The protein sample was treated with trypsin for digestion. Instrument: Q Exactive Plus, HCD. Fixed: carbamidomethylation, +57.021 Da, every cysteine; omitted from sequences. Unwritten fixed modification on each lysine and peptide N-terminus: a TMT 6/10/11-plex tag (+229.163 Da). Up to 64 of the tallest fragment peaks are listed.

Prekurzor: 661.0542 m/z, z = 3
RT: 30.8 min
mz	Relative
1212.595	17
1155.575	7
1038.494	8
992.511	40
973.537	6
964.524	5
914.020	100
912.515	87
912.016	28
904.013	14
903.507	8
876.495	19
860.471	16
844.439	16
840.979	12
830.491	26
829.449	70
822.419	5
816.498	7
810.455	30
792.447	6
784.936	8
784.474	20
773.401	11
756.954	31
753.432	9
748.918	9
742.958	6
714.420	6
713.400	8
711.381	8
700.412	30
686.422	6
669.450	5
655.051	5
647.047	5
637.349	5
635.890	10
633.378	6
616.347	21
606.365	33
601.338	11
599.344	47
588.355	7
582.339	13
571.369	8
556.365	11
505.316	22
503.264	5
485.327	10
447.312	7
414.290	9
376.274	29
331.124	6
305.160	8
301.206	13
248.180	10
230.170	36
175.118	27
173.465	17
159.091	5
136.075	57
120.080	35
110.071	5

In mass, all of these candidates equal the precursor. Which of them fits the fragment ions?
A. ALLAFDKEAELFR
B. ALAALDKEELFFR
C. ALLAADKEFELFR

Best fit: B
b and y ions with a match: 6 for A, 18 for B and 12 for C.

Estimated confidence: 99%
Assigned peaks:
175.12 → y1
582.34 → y4
711.38 → y5
599.34 → y7++
713.40 → y9++
748.92 → y10++
840.98 → y12++
301.21 → b1
414.29 → b2
485.33 → b3
556.37 → b4
669.45 → b5
784.47 → b6
571.37 → b7++
635.89 → b8++
700.41 → b9++
756.95 → b10++
830.49 → b11++
305.16 → y2-NH3
822.42 → y6-H2O
655.05 → parent-H2O+++
616.35 → internal KEE
120.08 → Imm-F
230.17 → tag ion